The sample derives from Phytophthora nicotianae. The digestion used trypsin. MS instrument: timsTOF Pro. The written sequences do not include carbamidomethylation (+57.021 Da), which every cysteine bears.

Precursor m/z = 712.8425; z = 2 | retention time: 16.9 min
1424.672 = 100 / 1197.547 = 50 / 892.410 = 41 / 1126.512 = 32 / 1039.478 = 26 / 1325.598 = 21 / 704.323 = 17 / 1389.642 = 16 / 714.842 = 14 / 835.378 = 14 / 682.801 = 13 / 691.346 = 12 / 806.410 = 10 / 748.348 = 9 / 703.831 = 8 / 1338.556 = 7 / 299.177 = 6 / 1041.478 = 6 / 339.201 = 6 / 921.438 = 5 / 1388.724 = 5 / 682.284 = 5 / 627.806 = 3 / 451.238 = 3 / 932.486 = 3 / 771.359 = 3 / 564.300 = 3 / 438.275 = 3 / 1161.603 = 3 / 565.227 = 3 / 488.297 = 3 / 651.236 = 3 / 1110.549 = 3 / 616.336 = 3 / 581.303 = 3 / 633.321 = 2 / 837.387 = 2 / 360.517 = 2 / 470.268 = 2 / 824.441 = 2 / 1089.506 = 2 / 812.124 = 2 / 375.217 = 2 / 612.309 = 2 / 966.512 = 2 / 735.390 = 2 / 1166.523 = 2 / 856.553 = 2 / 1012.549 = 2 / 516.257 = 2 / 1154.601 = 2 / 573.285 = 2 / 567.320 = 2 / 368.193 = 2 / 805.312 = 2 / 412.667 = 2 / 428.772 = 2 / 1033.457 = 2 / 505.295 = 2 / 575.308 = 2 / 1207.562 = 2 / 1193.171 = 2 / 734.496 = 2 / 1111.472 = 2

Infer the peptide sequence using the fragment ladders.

Precursor m/z 712.8425, charge 2+, neutral mass 1423.670 Da.

y series, C-terminal residue first, counted from water plus a proton (19.018):
y? 633.321: +614.303 = a gap, left open
y? 748.348: +115.027 = D
y? 835.378: +87.030 = S
y? 892.410: +57.032 = G
y? 1039.478: +147.068 = F
y? 1126.512: +87.034 = S
y? 1197.547: +71.035 = A
y? 1325.598: +128.051 = Q
Remaining mass between the last y ion and MH+: 99.08 = V

Result: VQASFGSD<gap 614.303>, incomplete where a mass is shown.

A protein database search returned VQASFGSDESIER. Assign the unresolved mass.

614.303: ESIER, 614.302 by calculation
The whole peptide comes to 1423.658 Da, against 1423.670 measured.

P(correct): 99%
Matched peaks:
299.177	b3
368.193	b4-H2O
516.257	b5-NH3
633.321	y5
703.831	parent-H2O^2+
704.323	parent-NH3^2+
748.348	y6
835.378	y7
892.410	y8
1039.478	y9
1126.512	y10
1197.547	y11
1325.598	y12
1424.672	parent